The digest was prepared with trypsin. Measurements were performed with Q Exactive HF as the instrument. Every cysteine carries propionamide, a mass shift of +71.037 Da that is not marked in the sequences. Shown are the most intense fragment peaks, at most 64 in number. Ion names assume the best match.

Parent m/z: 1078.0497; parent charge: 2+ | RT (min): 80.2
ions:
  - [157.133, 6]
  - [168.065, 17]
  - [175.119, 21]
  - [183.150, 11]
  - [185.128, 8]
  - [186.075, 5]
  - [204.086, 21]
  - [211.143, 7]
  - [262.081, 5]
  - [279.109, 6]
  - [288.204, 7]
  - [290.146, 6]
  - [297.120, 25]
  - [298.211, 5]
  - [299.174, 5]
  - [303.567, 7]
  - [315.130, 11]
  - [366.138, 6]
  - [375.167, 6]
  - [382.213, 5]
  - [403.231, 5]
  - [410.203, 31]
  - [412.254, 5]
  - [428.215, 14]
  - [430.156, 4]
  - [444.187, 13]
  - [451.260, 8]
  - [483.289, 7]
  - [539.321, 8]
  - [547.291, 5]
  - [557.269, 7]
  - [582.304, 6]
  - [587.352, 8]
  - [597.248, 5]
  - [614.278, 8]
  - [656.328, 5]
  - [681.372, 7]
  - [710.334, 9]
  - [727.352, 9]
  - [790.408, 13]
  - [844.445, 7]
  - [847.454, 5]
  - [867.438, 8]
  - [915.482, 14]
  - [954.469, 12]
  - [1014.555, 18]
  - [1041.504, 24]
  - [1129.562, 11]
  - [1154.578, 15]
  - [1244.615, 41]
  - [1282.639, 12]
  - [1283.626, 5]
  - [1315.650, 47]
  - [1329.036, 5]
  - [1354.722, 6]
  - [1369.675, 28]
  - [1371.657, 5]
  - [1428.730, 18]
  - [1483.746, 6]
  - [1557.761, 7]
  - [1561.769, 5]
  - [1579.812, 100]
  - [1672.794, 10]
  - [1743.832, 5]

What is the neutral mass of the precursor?
Result 2154.085 Da; calc: (m/z − 1.00728) × 2.

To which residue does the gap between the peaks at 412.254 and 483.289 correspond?
The interval measures 71.035 and matches alanine (A), residue mass 71.037.

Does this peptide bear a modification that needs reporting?
Yes, report deamidation on N10.

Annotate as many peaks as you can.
[(175.119, "y1"), (290.146, "y2"), (403.231, "y3"), (587.352, "y5"), (844.445, "y8"), (915.482, "y9"), (1014.555, "y10"), (1244.615, "y12"), (1315.650, "y13"), (1428.730, "y14"), (1557.761, "y15"), (1672.794, "y16"), (1743.832, "y17"), (185.128, "b2"), (298.211, "b3"), (412.254, "b4"), (483.289, "b5"), (727.352, "b7"), (710.334, "b7-NH3"), (157.133, "a2"), (430.156, "internal NADE")]

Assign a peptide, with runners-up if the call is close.
ALINADELAN(+0.98)DVAGAEALLDR [very likely, 95%]

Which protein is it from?
Spectrin alpha chain, non-erythrocytic 1 (SPTAN1, A0A3Q1N827), residues 382 to 402.

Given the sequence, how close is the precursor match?
The m/z calculates to 1078.0475, so the error is +2.0 ppm.

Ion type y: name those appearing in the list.
y1, y2, y3, y5, y8, y9, y10, y12, y13, y14, y15, y16 and y17.

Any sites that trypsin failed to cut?
Missed cleavages: none.